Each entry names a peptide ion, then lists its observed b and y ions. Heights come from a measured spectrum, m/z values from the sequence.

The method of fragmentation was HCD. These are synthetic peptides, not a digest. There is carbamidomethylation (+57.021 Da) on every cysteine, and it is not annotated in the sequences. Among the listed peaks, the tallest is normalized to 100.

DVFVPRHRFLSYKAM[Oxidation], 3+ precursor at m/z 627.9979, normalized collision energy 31
166.053 70 = y1
215.103 20 = b2
237.090 38 = y2
362.171 20 = b3
365.185 3 = y3
461.239 4 = b4
504.280 8 = b8^2+
516.271 1 = y8^2+
528.249 2 = y4
584.800 7 = y9^2+
615.281 3 = y5
634.357 5 = b10^2+
677.873 5 = b11^2+
711.377 14 = y11^2+
714.393 2 = b6
759.404 15 = b12^2+
760.911 6 = y12^2+
823.452 100 = b13^2+
834.446 20 = y13^2+
851.452 4 = b7
858.970 42 = b14^2+
875.433 4 = y7

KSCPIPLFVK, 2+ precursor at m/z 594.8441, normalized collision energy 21
147.113 32 = y1
216.134 14 = b2
246.181 27 = y2
376.165 27 = b3
393.250 10 = y3
472.257 12 = b8^2+
487.281 23 = y8^2+
521.791 9 = b9^2+
530.797 6 = y9^2+
603.386 38 = y5
796.439 22 = b7
813.523 69 = y7
943.507 38 = b8
973.554 28 = y8
1042.575 38 = b9
1060.586 100 = y9

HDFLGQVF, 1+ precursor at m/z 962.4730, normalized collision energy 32
166.086 3 = y1
253.093 100 = b2
400.162 86 = b3
513.246 42 = b4
570.267 34 = b5
698.326 70 = b6
797.394 22 = b7

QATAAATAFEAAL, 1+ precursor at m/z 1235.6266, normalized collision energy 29
200.103 16 = b2
372.188 36 = b4
443.225 78 = b5
514.262 89 = b6
615.310 82 = b7
686.347 100 = b8
833.415 71 = b9
962.458 82 = b10
1033.495 84 = b11

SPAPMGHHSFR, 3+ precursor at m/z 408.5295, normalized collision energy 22
175.119 1 = y1
185.092 19 = b2
256.129 13 = b3
273.643 7 = y4^2+
342.172 1 = y5^2+
370.683 4 = y6^2+
436.203 7 = y7^2+
484.730 100 = y8^2+
520.248 66 = y9^2+
546.278 4 = y4
568.775 9 = y10^2+
740.359 3 = y6
871.399 2 = y7

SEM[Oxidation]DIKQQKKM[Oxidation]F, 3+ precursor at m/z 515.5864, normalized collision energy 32
166.086 11 = y1
217.082 80 = b2
313.122 24 = y2
364.117 6 = b3
441.217 18 = y3
477.266 33 = y7^2+
479.144 15 = b4
533.807 50 = y8^2+
569.312 21 = y4
591.321 67 = y9^2+
592.228 5 = b5
616.819 5 = b10^2+
664.839 100 = y10^2+
690.336 3 = b11^2+
697.370 29 = y5
729.360 15 = y11^2+
825.429 12 = y6
953.524 12 = y7

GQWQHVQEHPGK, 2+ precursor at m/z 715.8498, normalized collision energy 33
147.113 9 = y1
186.087 23 = b2
204.134 14 = y2
301.187 100 = y3
372.167 9 = b3
438.246 12 = y4
466.241 10 = y8^2+
500.225 3 = b4
530.270 2 = y9^2+
565.760 8 = b9^2+
567.289 5 = y5
614.286 4 = b10^2+
623.310 18 = y10^2+
637.284 15 = b5
642.797 4 = b11^2+
695.347 12 = y6
736.353 17 = b6
794.416 19 = y7
864.411 8 = b7
931.474 39 = y8
993.454 19 = b8
1059.533 9 = y9
1130.513 29 = b9
1245.612 6 = y10

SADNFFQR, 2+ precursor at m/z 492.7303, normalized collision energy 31
159.076 49 = b2
175.119 23 = y1
274.103 14 = b3
303.178 23 = y2
388.146 3 = b4
450.246 62 = y3
535.215 4 = b5
597.314 44 = y4
711.357 53 = y5
826.384 100 = y6
897.421 5 = y7

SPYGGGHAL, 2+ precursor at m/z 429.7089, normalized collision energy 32
132.102 10 = y1
185.092 62 = b2
203.139 13 = y2
328.643 21 = b7^2+
337.666 3 = y7^2+
340.198 26 = y3
348.155 6 = b3
364.162 2 = b8^2+
386.193 45 = y8^2+
397.219 7 = y4
405.177 2 = b4
454.241 16 = y5
511.262 100 = y6
519.220 4 = b6
674.326 79 = y7
771.378 3 = y8

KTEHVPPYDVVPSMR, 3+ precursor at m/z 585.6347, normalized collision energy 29
175.119 7 = y1
245.626 14 = y4^2+
295.160 1 = y5^2+
346.690 11 = b6^2+
393.191 5 = y3
395.216 8 = b7^2+
476.748 2 = b8^2+
490.244 100 = y4
496.251 7 = b4
532.266 6 = y9^2+
534.261 34 = b9^2+
580.792 57 = y10^2+
583.796 24 = b10^2+
589.313 25 = y5
595.320 36 = b5
633.330 7 = b11^2+
688.381 14 = y6
692.373 6 = b6
803.408 22 = y7
966.471 7 = y8
1063.524 13 = y9
1067.516 13 = b9
1160.577 2 = y10
1166.584 9 = b10
1265.652 2 = b11

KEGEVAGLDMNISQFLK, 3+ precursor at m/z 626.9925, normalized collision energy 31
147.113 17 = y1
258.145 3 = b2
260.197 13 = y2
307.661 2 = b6^2+
315.166 2 = b3
336.172 2 = b7^2+
368.224 2 = y6^2+
407.265 18 = y3
444.209 7 = b4
450.227 3 = b9^2+
535.324 12 = y4
543.277 20 = b5
572.769 2 = b11^2+
614.314 21 = b6
622.356 100 = y5
629.311 3 = b12^2+
671.336 51 = b7
735.440 35 = y6
784.420 19 = b8
849.483 45 = y7
899.447 66 = b9
980.523 13 = y8
1030.487 12 = b10
1095.550 14 = y9
1144.530 17 = b11

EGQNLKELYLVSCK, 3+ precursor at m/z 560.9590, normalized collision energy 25
147.113 2 = y1
247.126 7 = y4^2+
303.668 19 = y5^2+
307.143 7 = y2
315.130 1 = b3
385.199 15 = y6^2+
394.175 50 = y3
400.201 3 = b7^2+
441.741 2 = y7^2+
456.743 4 = b8^2+
493.244 100 = y4
538.275 5 = b9^2+
542.257 6 = b5
570.310 12 = y9^2+
594.817 3 = b10^2+
606.328 75 = y5
626.852 5 = y10^2+
683.874 11 = y11^2+
747.903 2 = y12^2+
769.391 30 = y6
776.414 4 = y13^2+
799.394 6 = b7
882.475 2 = y7
912.479 9 = b8
1011.518 2 = y8
1075.542 6 = b9
1188.626 1 = b10

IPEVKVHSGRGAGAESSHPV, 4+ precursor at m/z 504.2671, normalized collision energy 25
211.144 2 = b2
215.139 17 = y2
525.938 1 = y16^3+
526.262 1 = y5
558.961 6 = y17^3+
600.643 3 = b18^3+
601.975 17 = y18^3+
606.292 3 = y13^2+
634.326 100 = y19^3+
674.821 2 = y14^2+
724.355 2 = y15^2+
788.416 1 = b16^2+
831.932 2 = b17^2+

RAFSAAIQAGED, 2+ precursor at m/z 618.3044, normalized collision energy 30
134.045 16 = y1
263.087 18 = y2
302.664 11 = b6^2+
320.109 20 = y3
359.206 30 = b7^2+
391.146 24 = y4
423.235 19 = b8^2+
458.754 25 = b9^2+
487.264 9 = b10^2+
519.205 12 = y5
533.283 11 = b5
604.320 68 = b6
717.404 89 = b7
845.463 100 = b8
916.500 48 = b9
973.521 39 = b10